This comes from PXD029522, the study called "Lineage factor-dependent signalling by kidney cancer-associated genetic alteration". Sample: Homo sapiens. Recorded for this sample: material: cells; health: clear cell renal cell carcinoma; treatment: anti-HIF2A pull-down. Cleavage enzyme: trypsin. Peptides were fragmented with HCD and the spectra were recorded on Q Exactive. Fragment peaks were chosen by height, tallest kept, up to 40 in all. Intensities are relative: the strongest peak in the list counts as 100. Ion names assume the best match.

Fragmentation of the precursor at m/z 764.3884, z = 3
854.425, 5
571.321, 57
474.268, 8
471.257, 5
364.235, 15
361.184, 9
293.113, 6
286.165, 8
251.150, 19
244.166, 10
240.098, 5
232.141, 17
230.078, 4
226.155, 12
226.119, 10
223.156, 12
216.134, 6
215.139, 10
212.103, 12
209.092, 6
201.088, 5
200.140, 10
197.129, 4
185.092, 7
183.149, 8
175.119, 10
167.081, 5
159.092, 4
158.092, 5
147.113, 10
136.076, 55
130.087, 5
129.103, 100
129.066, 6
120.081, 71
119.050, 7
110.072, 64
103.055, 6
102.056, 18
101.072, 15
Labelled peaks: no ion series assigned
Possible sequences: no confident match
Neutral mass: 2290.143 Da